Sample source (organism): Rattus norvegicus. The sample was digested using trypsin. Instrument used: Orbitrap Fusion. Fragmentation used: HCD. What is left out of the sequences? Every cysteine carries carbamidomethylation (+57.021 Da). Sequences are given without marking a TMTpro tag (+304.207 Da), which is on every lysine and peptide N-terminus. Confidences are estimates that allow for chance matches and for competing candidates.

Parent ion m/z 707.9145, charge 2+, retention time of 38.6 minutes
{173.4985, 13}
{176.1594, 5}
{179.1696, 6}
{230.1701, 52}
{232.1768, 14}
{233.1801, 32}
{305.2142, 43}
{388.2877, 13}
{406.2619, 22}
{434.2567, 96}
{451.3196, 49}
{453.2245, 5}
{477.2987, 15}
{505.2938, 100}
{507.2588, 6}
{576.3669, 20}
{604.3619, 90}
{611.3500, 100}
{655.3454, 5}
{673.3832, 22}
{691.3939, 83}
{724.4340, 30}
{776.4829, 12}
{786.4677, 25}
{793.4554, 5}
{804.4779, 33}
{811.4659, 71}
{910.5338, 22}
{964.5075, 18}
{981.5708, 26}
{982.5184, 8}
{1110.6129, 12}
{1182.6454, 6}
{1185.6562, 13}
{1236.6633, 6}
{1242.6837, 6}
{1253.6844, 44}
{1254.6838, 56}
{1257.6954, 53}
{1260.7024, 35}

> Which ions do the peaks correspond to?
whole tag: 305.2142
a1: 406.2619
b1: 434.2567
y1: 451.3196
a2: 477.2987
b2: 505.2938
a3: 576.3669
b3: 604.3619
y2: 611.3500
b4-H2O: 673.3832
b4: 691.3939
y3: 724.4340
a5: 776.4829
b5-H2O: 786.4677
y4-H2O: 793.4554
b5: 804.4779
y4: 811.4659
y5: 910.5338
b6: 964.5075
y6: 981.5708

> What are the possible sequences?
1. EAVSICK, probability 0.99

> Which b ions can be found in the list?
b1, b2, b3, b4, b5 and b6.

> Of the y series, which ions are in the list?
y1, y2, y3, y4, y5 and y6.

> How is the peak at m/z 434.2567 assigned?
m/z 434.2567 is b1: the first residue (E), charge 1+.